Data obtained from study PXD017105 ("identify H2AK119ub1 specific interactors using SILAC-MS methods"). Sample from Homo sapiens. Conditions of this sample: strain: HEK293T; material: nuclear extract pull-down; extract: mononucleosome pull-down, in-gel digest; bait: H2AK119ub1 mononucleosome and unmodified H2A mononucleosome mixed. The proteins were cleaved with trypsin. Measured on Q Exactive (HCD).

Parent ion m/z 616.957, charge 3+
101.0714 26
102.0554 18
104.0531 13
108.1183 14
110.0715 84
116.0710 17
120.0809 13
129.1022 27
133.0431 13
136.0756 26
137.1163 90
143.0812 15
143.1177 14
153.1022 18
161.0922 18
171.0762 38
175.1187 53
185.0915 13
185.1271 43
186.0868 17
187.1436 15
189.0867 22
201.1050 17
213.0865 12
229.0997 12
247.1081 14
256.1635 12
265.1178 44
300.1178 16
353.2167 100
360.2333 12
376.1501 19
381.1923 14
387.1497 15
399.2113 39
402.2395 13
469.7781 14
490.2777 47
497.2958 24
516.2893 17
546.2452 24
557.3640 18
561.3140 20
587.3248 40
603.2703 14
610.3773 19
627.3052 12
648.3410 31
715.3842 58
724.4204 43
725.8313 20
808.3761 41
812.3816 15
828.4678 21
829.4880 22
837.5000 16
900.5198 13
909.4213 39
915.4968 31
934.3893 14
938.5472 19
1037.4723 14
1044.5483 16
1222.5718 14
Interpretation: K[+8.0142]FDPMGQQTC[+57.0215]SAHPAR[+10.0083]
Posterior probability: 99%
Modifications: a heavy SILAC label on K1, carbamidomethylation on C10 and a heavy SILAC label on R16
Elemental formula: C64[13C]12H119N19[15N]6O24S2
Theoretical neutral mass: 1847.8526 Da
Explained intensity: 38%
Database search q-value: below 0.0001
From protein: H/ACA ribonucleoprotein complex subunit 3 (NOP10, Q9NPE3)
Position in protein: 19-34
Species: Homo sapiens
Peak labels:
101.0714 26 immonium Q
102.0554 18 ?
104.0531 13 immonium M
108.1183 14 ?
110.0715 84 immonium H
116.0710 17 ?
120.0809 13 immonium F
129.1022 27 ?
133.0431 13 immonium C(cam)
136.0756 26 ?
137.1163 90 ?
143.0812 15 ?
143.1177 14 ?
153.1022 18 ?
161.0922 18 ?
171.0762 38 ?
175.1187 53 ?
185.0915 13 ?
185.1271 43 y1
186.0868 17 ?
187.1436 15 ?
189.0867 22 ?
201.1050 17 ?
213.0865 12 ?
229.0997 12 ?
247.1081 14 ?
256.1635 12 y2
265.1178 44 ?
300.1178 16 ?
353.2167 100 y3
360.2333 12 ?
376.1501 19 ?
381.1923 14 ?
387.1497 15 ?
399.2113 39 b3
402.2395 13 ?
469.7781 14 ?
490.2777 47 y4
497.2958 24 ?
516.2893 17 ?
546.2452 24 ?
557.3640 18 ?
561.3140 20 y5
587.3248 40 ?
603.2703 14 y11-NH3++
610.3773 19 ?
627.3052 12 b5
648.3410 31 y6
715.3842 58 ?
724.4204 43 ?
725.8313 20 y13++
808.3761 41 y7
812.3816 15 b7
828.4678 21 ?
829.4880 22 ?
837.5000 16 ?
900.5198 13 ?
909.4213 39 y8
915.4968 31 ?
934.3893 14 ?
938.5472 19 ?
1037.4723 14 y9
1044.5483 16 ?
1222.5718 14 y11